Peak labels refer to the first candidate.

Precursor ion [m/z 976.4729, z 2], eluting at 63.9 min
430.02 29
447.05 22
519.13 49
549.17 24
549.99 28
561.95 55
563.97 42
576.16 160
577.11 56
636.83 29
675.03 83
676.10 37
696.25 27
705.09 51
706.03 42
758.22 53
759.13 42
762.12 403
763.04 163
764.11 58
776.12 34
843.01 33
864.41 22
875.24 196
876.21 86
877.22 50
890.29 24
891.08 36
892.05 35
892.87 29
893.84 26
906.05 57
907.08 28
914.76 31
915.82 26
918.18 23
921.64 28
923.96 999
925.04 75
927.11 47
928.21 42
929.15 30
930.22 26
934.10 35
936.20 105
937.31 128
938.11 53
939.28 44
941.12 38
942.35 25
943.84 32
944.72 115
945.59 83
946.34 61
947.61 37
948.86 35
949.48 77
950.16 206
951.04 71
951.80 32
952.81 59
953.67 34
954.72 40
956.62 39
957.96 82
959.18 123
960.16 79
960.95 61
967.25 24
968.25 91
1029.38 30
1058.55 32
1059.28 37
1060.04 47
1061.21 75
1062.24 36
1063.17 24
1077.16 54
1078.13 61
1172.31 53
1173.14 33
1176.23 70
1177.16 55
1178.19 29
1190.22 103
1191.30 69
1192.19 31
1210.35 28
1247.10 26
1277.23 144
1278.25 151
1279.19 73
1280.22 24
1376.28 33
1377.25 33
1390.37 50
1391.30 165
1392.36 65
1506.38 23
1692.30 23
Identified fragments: 519.13 -> y4 | 576.16 -> y5 +G | 705.09 -> y6 +E | 762.12 -> y7 +G | 875.24 -> y8 +I | 1277.23 -> y12 | 447.05 -> b4 | 561.95 -> b5 +D | 675.03 -> b6 +I | 776.12 -> b7 +T | 891.08 -> b8 +D | 1077.16 -> b10 +SV | 1190.22 -> b11 +I | 1376.28 -> b13 +GE | 758.22 -> b7-H2O | 1059.28 -> b10-H2O | 1172.31 -> b11-H2O | 950.16 -> a9 | 968.25 -> precursor-NH3²⁺ | 577.11 -> y5 iso1 | 676.10 -> b6 iso1 | 763.04 -> y7 iso1 | 876.21 -> y8 iso1 | 1173.14 -> b11-H2O iso1 | 1191.30 -> b11 iso1 | 1377.25 -> b13 iso1
ID: M[+15.9949]LDADITDSVIGEGC[+57.0215]VIK
Match confidence: 99%
Precursor mass error: +1.7 ppm
Share of listed intensity explained: 34%
Backbone bonds with an ion: 10 of 17
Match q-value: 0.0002
Precursor neutral mass: 1950.931 Da
Residues whose order the peaks leave open: M1-A4, S9-V10, C15-K18

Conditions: Digest: trypsin. These are CID spectra. Expect fragment mass errors of up to 0.5 m/z.